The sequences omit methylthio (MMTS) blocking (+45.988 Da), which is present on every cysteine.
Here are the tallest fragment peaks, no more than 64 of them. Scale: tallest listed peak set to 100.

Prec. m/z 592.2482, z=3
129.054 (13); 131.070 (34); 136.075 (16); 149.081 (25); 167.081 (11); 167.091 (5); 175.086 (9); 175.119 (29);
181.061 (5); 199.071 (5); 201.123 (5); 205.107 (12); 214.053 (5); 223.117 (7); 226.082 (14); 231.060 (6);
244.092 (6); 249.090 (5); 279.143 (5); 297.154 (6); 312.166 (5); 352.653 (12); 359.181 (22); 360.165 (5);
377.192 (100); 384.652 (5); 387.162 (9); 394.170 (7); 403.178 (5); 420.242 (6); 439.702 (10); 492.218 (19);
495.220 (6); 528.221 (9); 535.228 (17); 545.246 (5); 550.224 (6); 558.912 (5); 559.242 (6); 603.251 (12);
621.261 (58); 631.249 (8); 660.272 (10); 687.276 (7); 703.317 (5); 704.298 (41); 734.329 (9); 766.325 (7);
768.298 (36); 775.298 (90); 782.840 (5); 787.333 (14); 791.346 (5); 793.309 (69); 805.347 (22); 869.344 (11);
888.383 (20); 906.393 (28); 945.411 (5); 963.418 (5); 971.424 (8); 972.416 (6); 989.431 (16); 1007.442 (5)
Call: ENYRDDLTM(+15.99)EDW(+15.99)R, 90%
PTMs: oxidation on M9 and oxidation on W12; Monoisotopic mass: 1773.7264 Da; Mass error: -2.1 ppm; Neutral mass: 1773.723 Da
Peak annotations:
mz,ion
377.19,y2
775.30,b6-H2O
793.31,b6
621.26,y4
704.30,y5-CH4SO
768.30,y5
175.12,y1
906.39,b7
359.18,y2-H2O
805.35,y6-CH4SO
888.38,b7-H2O
492.22,y3
989.43,b8-H2O
136.08,Imm-Y
226.08,b2-H2O
352.65,y5-CH4SO 2+
603.25,y4-H2O
869.34,y6
660.27,b5-H2O
387.16,RDD internal
734.33,y11-CH4SO 2+
766.33,y11 2+
550.22,YRDD internal
231.06,DD internal
495.22,b8-H2O 2+
244.09,b2
1007.44,b8
360.17,y2-NH3
545.25,b4-H2O
384.65,y5 2+
249.09,TM(+15.99) internal

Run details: Organism: Marchantia polymorpha. The proteins were cleaved with trypsin. Recorded with HCD fragmentation (instrument: Orbitrap Exploris 480).